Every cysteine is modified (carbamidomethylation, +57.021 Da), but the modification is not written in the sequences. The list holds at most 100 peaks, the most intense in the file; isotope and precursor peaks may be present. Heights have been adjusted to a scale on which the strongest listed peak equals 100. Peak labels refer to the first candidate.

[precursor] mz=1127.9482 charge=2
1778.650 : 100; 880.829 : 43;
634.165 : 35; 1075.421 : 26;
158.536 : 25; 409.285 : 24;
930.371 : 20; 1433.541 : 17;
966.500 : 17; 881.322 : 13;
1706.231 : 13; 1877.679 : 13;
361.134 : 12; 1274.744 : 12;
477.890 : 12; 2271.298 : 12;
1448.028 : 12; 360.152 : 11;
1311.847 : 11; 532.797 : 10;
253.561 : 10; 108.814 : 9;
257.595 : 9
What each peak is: 1433.54 b13, 1778.65 b16 +EDT, 1075.42 b20++, 360.15 y4-H2O, 361.13 y4-NH3, 880.83 b16-H2O++, 930.37 b17-H2O++
Call: RSGPTDDGEEEMEEDTVTNGS (60%); other (40%)
Observed mass: 2253.882 Da

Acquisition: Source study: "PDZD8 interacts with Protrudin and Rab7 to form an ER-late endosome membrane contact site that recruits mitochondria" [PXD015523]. Taxon: Homo sapiens. Recorded for this sample: strain: HCT116; material: cells; treatment: DSP crosslinking; extract: immunoprecipitation, on-bead tryptic digest. Proteins were subjected to digestion with trypsin. MS used: Q Exactive Plus. Peaks come from MaxQuant's processed lists, in which most multiply charged fragments are given as 1+.